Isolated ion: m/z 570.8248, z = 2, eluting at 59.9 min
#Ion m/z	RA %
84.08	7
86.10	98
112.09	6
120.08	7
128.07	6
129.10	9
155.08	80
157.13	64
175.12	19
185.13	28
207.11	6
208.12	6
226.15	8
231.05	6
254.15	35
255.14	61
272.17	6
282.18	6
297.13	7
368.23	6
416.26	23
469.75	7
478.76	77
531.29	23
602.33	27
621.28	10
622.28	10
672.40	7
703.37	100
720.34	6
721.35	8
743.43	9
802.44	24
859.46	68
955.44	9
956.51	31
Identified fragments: 86.10 (L/I immonium) | 112.09 (R-NH3 immonium) | 155.08 (PG internal) | 157.13 (a_2) | 175.12 (y_1) | 185.13 (b_2) | 254.15 (PGV internal) | 282.18 (b_3) | 416.26 (y_3) | 469.75 (y_9-H2O++) | 478.76 (y_9++) | 531.29 (y_4) | 602.33 (y_5) | 703.37 (y_6) | 802.44 (y_7) | 859.46 (y_8) | 956.51 (y_9)
Call: LAPGVTADQLR (99%)
Modifications: none
Chemical formula: C49H85N15O16
Theoretical neutral mass: 1139.6299 Da
Precursor error: +4.5 ppm
Source protein: Probable N-acetyl-gamma-glutamyl-phosphate reductase, chloroplastic (CHLRE_03g146187v5, A8J2X6)
Precursor neutral mass: 1139.635 Da
Residues whose order the peaks leave open: L1-A2, Q9-L10

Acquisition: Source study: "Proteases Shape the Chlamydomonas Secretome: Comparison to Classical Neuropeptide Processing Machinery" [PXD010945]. Sample from Chlamydomonas reinhardtii. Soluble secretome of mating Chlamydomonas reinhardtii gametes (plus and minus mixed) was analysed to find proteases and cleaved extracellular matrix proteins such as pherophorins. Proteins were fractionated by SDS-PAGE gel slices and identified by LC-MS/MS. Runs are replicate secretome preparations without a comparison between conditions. Recorded for this sample: material: soluble secretome of mating gametes; extract: SDS-PAGE gel slice, tryptic digest. The proteins underwent trypsin digestion. Mass spectrometer used: Orbitrap Fusion.